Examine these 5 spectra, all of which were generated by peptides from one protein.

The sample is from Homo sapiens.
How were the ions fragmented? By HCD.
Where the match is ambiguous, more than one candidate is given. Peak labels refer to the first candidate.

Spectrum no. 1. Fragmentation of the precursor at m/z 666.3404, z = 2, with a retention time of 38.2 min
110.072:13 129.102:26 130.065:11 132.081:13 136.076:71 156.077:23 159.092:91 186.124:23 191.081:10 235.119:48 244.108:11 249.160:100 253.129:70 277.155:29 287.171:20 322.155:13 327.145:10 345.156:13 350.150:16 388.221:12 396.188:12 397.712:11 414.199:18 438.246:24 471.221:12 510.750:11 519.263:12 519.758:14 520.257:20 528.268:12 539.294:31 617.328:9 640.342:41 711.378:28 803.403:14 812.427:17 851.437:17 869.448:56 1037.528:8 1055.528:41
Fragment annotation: [(156.077, "y1 +H"), (253.129, "y2 +P"), (438.246, "y4 +GK"), (539.294, "y5 +T"), (640.342, "y6 +T"), (711.378, "y7 +A"), (812.427, "y8 +T"), (869.448, "y9 +G"), (1055.528, "y10 +W"), (528.268, "y10++"), (277.155, "b2 +IY"), (520.257, "b4 +WG"), (235.119, "y2-H2O"), (397.712, "y8-H2O++"), (851.437, "y9-H2O"), (519.263, "y10-H2O++"), (519.758, "y10-NH3++"), (249.160, "a2"), (186.124, "GK internal"), (244.108, "WG internal"), (287.171, "TGK internal"), (322.155, "YW-CO internal"), (327.145, "WGT-H2O internal"), (345.156, "WGT internal"), (350.150, "YW internal"), (388.221, "TTGK internal"), (110.072, "immonium H"), (136.076, "immonium Y"), (159.092, "immonium W")]
Call: IYWGTATTGKPH
Match confidence: confident
Other possibilities: none close

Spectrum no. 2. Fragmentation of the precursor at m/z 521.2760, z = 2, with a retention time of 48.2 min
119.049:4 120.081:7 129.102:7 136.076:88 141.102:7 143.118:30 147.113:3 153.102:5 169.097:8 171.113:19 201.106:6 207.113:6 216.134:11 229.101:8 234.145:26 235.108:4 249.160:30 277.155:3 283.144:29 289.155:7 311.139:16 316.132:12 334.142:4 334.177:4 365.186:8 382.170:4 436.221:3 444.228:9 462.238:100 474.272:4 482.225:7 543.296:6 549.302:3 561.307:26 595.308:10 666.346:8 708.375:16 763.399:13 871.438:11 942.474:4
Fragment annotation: [(147.113, "y1 +K"), (234.145, "y2 +S"), (365.186, "y3 +M"), (462.238, "y4 +P"), (561.307, "y5 +V"), (708.375, "y6 +F"), (871.438, "y7 +Y"), (436.221, "y7++"), (942.474, "y8 +A"), (171.113, "b2 +VA"), (334.177, "b3 +Y"), (129.102, "y1-H2O"), (216.134, "y2-H2O"), (444.228, "y4-H2O"), (543.296, "y5-H2O"), (153.102, "b2-H2O"), (143.118, "a2"), (201.106, "PM-CO internal"), (207.113, "AY-CO internal"), (229.101, "PM internal"), (235.108, "AY internal"), (283.144, "YF-CO internal"), (311.139, "YF internal"), (316.132, "PMS internal"), (120.081, "immonium F"), (136.076, "immonium Y")]
Call: VAYFVPMSK
Match confidence: confident
Other possibilities: none close

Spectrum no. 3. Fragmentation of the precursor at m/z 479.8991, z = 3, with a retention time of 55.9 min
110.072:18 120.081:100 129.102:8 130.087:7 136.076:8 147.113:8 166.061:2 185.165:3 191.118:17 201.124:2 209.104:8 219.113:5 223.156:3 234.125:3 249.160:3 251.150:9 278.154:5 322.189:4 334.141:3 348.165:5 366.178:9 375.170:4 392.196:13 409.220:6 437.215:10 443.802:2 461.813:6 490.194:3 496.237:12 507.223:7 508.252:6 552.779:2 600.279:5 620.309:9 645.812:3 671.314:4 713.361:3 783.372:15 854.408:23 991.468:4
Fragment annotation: [(147.113, "y1 +K"), (278.154, "y2 +M"), (392.196, "y3 +N"), (507.223, "y4 +D"), (620.309, "y5 +L"), (783.372, "y6 +Y"), (854.408, "y7 +A"), (991.468, "y8 +H"), (496.237, "y8++"), (552.779, "y9++ +L"), (645.812, "y11++ +AD"), (219.113, "b2 +FA"), (334.141, "b3 +D"), (129.102, "y1-H2O"), (130.087, "y1-NH3"), (375.170, "y3-NH3"), (490.194, "y4-NH3"), (191.118, "a2"), (209.104, "HA internal"), (223.156, "LH-CO internal"), (251.150, "LH internal"), (322.189, "LHA internal"), (366.178, "DLH internal"), (437.215, "ADLH internal"), (110.072, "immonium H"), (120.081, "immonium F"), (136.076, "immonium Y")]
Call: FADLHAYLDNMK
Match confidence: confident
Other possibilities: none close

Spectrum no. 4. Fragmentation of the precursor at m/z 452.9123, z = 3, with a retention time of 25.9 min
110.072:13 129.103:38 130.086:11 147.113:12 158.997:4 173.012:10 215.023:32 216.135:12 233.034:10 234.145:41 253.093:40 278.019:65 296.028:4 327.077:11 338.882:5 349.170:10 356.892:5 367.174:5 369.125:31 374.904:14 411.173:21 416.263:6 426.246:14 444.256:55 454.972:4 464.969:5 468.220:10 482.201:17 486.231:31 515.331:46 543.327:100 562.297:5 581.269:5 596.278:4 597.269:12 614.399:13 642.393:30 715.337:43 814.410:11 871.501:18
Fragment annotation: [(147.113, "y1 +K"), (234.145, "y2 +S"), (349.170, "y3 +D"), (486.231, "y4 +H"), (715.337, "y6 +TQ"), (814.410, "y7 +V"), (444.256, "b4"), (543.327, "b5 +V"), (642.393, "b6 +V"), (871.501, "b8 +TQ"), (562.297, "b10++ +HD"), (129.103, "y1-H2O"), (130.086, "y1-NH3"), (216.135, "y2-H2O"), (468.220, "y4-H2O"), (596.278, "y5-H2O"), (597.269, "y5-NH3"), (426.246, "b4-H2O"), (416.263, "a4"), (515.331, "a5"), (614.399, "a6"), (253.093, "HD internal"), (367.174, "TQH internal"), (482.201, "TQHD internal"), (110.072, "immonium H")]
Call: RLSSVVTQHDSK
Match confidence: confident
Other possibilities: none close

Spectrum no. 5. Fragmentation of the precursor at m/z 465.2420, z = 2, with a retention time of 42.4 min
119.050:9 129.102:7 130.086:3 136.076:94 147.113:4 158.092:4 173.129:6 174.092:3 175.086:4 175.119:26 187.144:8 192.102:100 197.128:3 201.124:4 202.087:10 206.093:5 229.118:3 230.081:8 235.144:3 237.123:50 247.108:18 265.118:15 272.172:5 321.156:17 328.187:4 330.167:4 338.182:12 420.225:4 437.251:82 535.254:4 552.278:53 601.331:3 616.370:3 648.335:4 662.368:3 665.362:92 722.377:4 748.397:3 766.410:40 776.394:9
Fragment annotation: [(175.119, "y1 +R"), (338.182, "y2 +Y"), (437.251, "y3 +V"), (552.278, "y4 +D"), (665.362, "y5 +L"), (766.410, "y6 +T"), (265.118, "b2 +YT"), (158.092, "y1-NH3"), (321.156, "y2-NH3"), (420.225, "y3-NH3"), (535.254, "y4-NH3"), (648.335, "y5-NH3"), (748.397, "y6-H2O"), (247.108, "b2-H2O"), (237.123, "a2"), (201.124, "LD-CO internal"), (229.118, "LD internal"), (328.187, "LDV internal"), (330.167, "TLD internal"), (136.076, "immonium Y")]
Call: YTLDVYR
Match confidence: confident
Other possibilities: none close

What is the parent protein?
Tyrosine--tRNA ligase, cytoplasmic (YARS1, P54577).

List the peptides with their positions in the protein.
IYWGTATTGKPH (38-49), VAYFVPMSK (50-58), FADLHAYLDNMK (73-84), YTLDVYR (129-135), RLSSVVTQHDSK (135-146).

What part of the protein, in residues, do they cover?
10%, that is 51 of 528 residues.